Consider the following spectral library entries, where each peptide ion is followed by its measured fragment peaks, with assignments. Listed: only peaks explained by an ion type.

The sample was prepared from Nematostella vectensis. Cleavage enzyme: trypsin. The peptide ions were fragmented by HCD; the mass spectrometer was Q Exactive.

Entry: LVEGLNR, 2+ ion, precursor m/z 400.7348
m=72.081 h=38 "Imm-V"
m=84.045 h=2 "Imm-E-H2O"
m=86.097 h=100 "Imm-L/I"
m=102.055 h=2 "Imm-E"
m=112.087 h=3 "Imm-R-NH3"
m=158.092 h=1 "y1-NH3"
m=171.113 h=1 "int GL"
m=175.119 h=10 "y1"
m=185.165 h=98 "a2"
m=201.123 h=1 "int VE-CO"
m=213.160 h=25 "b2"
m=229.118 h=1 "int VE"
m=272.135 h=5 "y2-NH3"
m=289.161 h=3 "y2"
m=342.201 h=1 "b3"
m=459.267 h=24 "y4"
m=570.300 h=4 "y5-H2O"
m=588.310 h=59 "y5"
m=687.380 h=6 "y6"
Confidence in the match: secure, 98%

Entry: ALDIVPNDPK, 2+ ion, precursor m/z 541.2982
m=84.081 h=14 "Imm-K-NH3"
m=86.097 h=100 "Imm-L/I"
m=129.102 h=22 "y1-H2O"
m=130.087 h=7 "y1-NH3"
m=147.113 h=14 "y1"
m=157.134 h=44 "a2"
m=185.128 h=20 "b2"
m=201.123 h=34 "int LD-CO"
m=213.086 h=2 "int DP"
m=226.155 h=2 "y2-H2O"
m=229.118 h=19 "int LD"
m=244.166 h=29 "y2"
m=300.155 h=32 "b3"
m=327.130 h=17 "int PND"
m=328.185 h=2 "int DIV"
m=359.193 h=10 "y3"
m=385.244 h=5 "a4"
m=413.239 h=5 "b4"
m=426.200 h=4 "int VPND"
m=570.287 h=34 "y5"
m=669.354 h=13 "y6"
m=782.436 h=5 "y7"
m=897.468 h=8 "y8"
Confidence in the match: secure, 99%

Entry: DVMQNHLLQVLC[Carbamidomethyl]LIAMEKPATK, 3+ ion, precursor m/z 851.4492
m=187.107 h=17 "a2"
m=402.715 h=13 "y7++"
m=416.250 h=90 "y4"
m=438.241 h=11 "y8++"
m=494.776 h=13 "y9++"
m=540.266 h=44 "b9++"
m=544.348 h=16 "y5"
m=589.805 h=72 "b10++"
m=646.354 h=21 "b11++"
m=673.387 h=20 "y6"
m=725.298 h=14 "b6"
m=804.429 h=75 "y7"
m=875.466 h=100 "y8"
m=951.475 h=20 "b8"
m=988.559 h=72 "y9"
m=1079.534 h=62 "b9"
m=1101.628 h=13 "y10"
m=1178.601 h=66 "b10"
m=1261.664 h=34 "y11"
m=1291.671 h=40 "b11"
Confidence in the match: secure, 99%

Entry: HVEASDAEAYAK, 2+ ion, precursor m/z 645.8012
m=110.072 h=84 "Imm-H"
m=129.102 h=49 "y1-H2O"
m=130.086 h=12 "y1-NH3"
m=136.076 h=31 "Imm-Y"
m=147.113 h=25 "y1"
m=200.138 h=5 "y2-H2O"
m=201.122 h=5 "y2-NH3"
m=209.140 h=100 "a2"
m=218.150 h=27 "y2"
m=237.135 h=75 "b2"
m=348.166 h=18 "b3-H2O"
m=366.178 h=7 "b3"
m=381.213 h=12 "y3"
m=420.177 h=7 "b8++"
m=452.251 h=14 "y4"
m=455.696 h=7 "b9++"
m=581.296 h=5 "y5"
m=636.805 h=6 "precursor-H2O++"
m=639.275 h=8 "b6"
m=652.327 h=9 "y6"
m=710.308 h=7 "b7"
m=839.354 h=11 "b8"
m=854.378 h=7 "y8"
m=910.385 h=19 "b9"
m=925.419 h=12 "y9"
m=1054.469 h=52 "y10"
m=1073.446 h=6 "b10"
m=1153.543 h=16 "y11"
Confidence in the match: secure, 99%